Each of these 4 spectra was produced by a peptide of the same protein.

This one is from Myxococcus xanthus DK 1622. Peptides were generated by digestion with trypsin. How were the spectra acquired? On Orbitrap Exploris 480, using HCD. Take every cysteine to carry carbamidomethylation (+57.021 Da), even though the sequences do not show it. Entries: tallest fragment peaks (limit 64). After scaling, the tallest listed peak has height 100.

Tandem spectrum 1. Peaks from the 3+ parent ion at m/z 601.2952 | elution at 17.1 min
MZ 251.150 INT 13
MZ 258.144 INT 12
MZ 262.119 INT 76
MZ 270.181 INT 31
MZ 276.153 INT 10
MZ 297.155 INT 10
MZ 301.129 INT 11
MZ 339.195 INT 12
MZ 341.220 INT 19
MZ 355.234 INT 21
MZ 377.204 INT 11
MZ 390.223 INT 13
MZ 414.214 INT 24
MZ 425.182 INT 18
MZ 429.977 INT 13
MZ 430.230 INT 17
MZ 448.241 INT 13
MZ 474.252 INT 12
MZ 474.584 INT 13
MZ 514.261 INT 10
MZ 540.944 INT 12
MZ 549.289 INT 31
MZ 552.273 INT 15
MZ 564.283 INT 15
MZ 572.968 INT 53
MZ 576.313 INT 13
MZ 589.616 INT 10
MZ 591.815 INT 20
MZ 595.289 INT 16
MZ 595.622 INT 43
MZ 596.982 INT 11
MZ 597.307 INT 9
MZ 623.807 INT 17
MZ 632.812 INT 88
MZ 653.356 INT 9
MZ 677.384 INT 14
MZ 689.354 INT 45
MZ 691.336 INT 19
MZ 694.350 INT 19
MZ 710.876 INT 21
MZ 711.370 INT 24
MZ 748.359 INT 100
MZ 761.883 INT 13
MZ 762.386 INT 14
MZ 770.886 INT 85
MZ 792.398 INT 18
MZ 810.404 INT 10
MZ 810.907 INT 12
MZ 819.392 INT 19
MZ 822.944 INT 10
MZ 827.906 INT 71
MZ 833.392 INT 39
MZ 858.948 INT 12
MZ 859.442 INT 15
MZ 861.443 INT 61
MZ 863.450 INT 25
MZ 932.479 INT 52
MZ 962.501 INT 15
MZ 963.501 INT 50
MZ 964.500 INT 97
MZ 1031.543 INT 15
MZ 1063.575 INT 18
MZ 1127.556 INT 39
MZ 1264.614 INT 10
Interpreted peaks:
276.153: y2+ +EK
377.204: y3+ +T
448.241: y4+ +A
549.289: y5+ +T
677.384: y6+ +K
339.195: y6++
863.450: y8+ +AD
964.500: y9+ +T
1127.556: y10+ +Y
564.283: y10++
1264.614: y11+ +H
632.812: y11++
689.354: y12++ +L
770.886: y13++ +Y
514.261: y13+++
827.906: y14++ +N
552.273: y14+++
262.119: b2+ +FN
425.182: b3+ +Y
258.144: y2-H2O+
430.230: y4-H2O+
623.807: y11-H2O++
761.883: y13-H2O++
595.289: p-H2O+++
595.622: p-NH3+++
251.150: internal-LH
301.129: internal-HY
414.214: internal-YLH
762.386: y13-H2O++ iso1
Top candidate: FNYLHYTADKTATEK - 99%

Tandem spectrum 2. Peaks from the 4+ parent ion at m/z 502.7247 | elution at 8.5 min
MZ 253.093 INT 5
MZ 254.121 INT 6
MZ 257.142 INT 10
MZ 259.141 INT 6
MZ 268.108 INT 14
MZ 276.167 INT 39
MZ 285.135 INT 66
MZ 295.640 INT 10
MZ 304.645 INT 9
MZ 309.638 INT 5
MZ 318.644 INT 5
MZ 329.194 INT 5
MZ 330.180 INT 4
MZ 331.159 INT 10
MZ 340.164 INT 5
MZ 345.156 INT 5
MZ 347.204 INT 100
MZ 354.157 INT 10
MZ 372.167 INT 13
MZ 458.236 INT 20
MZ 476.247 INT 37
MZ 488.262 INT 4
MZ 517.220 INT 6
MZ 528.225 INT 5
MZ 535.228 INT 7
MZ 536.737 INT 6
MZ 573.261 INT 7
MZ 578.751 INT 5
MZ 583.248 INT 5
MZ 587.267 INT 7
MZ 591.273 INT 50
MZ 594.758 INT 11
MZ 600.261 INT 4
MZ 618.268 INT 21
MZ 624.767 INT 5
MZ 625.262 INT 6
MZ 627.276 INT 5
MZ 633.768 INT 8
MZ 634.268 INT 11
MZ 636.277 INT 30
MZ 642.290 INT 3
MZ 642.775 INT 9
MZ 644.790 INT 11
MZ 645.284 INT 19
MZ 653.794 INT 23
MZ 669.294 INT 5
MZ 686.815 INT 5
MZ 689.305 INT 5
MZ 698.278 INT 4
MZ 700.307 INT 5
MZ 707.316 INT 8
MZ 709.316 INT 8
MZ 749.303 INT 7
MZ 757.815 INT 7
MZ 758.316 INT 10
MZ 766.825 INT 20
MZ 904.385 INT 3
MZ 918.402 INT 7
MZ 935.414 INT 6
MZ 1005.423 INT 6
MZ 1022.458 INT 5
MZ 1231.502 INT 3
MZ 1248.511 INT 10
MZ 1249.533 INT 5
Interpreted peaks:
276.167: y2+ +TR
347.204: y3+ +A
476.247: y4+ +E
591.273: y5+ +D
935.414: y8+ +DTQ
536.737: y9++ +H
587.267: y10++ +T
686.815: y12++ +AQ
285.135: b2+ +FH
372.167: b3+ +S
535.228: b4+ +Y
636.277: b5+ +T
318.644: b5++
707.316: b6+ +A
594.758: b10++
645.284: b11++ +T
709.316: b12++ +Q
766.825: b13++ +D
259.141: y2-NH3+
329.194: y3-H2O+
330.180: y3-NH3+
458.236: y4-H2O+
573.261: y5-H2O+
528.225: y9-NH3++
578.751: y10-NH3++
642.290: y11-H2O++
642.775: y11-NH3++
517.220: b4-H2O+
618.268: b5-H2O+
309.638: b5-H2O++
689.305: b6-H2O+
345.156: b6-H2O++
700.307: b12-H2O++
757.815: b13-H2O++
758.316: b13-NH3++
257.142: a2+
253.093: internal-HD
Top candidate: FHSYTAQTHDTQDEATR - 99%

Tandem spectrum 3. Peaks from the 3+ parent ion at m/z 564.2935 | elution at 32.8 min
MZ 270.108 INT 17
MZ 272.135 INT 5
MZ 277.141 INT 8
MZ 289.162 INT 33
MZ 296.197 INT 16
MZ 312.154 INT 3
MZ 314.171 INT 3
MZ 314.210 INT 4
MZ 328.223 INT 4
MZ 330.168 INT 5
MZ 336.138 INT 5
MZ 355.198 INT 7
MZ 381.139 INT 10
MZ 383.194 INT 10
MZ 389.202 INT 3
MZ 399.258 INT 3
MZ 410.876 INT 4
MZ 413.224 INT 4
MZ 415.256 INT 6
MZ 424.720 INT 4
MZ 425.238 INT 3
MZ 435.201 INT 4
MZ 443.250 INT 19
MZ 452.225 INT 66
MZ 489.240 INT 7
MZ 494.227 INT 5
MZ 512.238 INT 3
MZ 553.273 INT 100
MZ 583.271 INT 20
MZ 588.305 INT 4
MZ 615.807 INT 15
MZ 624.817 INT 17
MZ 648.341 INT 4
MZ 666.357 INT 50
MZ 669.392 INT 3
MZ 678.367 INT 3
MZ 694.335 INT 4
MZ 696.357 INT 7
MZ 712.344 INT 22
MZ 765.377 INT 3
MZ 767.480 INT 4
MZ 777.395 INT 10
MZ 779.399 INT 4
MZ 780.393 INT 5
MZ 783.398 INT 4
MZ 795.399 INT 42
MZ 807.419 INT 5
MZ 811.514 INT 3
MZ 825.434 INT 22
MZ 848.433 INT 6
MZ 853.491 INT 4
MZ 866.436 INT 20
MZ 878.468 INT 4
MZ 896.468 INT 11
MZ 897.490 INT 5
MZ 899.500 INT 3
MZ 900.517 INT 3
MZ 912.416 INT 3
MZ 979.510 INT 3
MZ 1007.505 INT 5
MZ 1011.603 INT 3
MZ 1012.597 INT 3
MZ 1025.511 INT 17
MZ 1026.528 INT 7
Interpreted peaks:
289.162: y3+ +GGR
452.225: y4+ +Y
553.273: y5+ +T
277.141: y5++
666.357: y6+ +L
795.399: y7+ +E
866.436: y8+ +A
624.817: y12++
314.210: b3+ +LSL
443.250: b4+ +E
712.344: b7+ +PGD
825.434: b8+ +L
896.468: b9+ +A
1025.511: b10+ +E
272.135: y3-NH3+
435.201: y4-NH3+
648.341: y6-H2O+
777.395: y7-H2O+
389.202: y7-H2O++
848.433: y8-H2O+
424.720: y8-H2O++
615.807: y12-H2O++
780.393: y15-H2O++
296.197: b3-H2O+
425.238: b4-H2O+
694.335: b7-H2O+
807.419: b8-H2O+
878.468: b9-H2O+
1007.505: b10-H2O+
415.256: a4+
270.108: internal-PGD
312.154: internal-SLE-H2O
314.171: internal-LAE
330.168: internal-SLE
383.194: internal-PGDL
583.271: internal-PGDLAE
Top candidate: LSLEPGDLAELTYGGR - 99%

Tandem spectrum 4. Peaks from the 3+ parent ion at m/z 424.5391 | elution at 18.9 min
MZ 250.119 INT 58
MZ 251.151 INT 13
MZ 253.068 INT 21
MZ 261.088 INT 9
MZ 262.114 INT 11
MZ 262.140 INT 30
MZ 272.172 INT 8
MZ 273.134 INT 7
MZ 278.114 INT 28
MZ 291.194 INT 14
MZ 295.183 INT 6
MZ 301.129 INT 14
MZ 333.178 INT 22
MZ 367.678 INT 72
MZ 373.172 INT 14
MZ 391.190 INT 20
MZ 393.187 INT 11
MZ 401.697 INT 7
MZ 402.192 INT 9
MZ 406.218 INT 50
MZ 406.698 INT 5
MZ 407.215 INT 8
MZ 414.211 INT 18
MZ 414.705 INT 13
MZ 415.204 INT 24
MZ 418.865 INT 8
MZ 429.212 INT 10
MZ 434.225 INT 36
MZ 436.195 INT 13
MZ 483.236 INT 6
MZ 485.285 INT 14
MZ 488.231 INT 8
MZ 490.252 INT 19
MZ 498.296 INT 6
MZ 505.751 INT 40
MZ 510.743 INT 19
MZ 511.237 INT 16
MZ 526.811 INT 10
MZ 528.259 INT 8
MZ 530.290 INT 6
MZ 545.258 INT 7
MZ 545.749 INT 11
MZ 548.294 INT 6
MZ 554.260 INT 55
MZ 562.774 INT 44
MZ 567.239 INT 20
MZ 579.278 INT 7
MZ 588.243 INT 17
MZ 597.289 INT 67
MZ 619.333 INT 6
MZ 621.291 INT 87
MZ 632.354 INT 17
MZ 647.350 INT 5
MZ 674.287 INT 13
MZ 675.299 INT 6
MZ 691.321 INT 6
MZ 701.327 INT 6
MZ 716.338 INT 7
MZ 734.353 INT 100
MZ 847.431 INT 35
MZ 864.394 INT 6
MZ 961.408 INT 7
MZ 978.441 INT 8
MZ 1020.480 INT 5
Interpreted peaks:
262.140: y2+ +DK
333.178: y3+ +A
434.225: y4+ +T
597.289: y5+ +Y
734.353: y6+ +H
367.678: y6++
847.431: y7+ +L
505.751: y8++ +Y
562.774: y9++ +N
579.278: y5-H2O+
716.338: y6-H2O+
554.260: y9-NH3++
418.865: p-NH3+++
250.119: internal-NY-CO
251.151: internal-LH
273.134: internal-HY-CO
278.114: internal-NY
301.129: internal-HY
414.211: internal-YLH
528.259: internal-NYLH
Top candidate: FNYLHYTADK - 99%

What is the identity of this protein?
Molybdopterin oxidoreductase, iron-sulfur binding subunit (MXAN_6079, Q1CZF9).

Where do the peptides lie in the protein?
FHSYTAQTHDTQDEATR (253-269), LSLEPGDLAELTYGGR (673-688), FNYLHYTADK (933-942), FNYLHYTADKTATEK (933-947).

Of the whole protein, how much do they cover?
In residues: 48 of 1064, or 5%.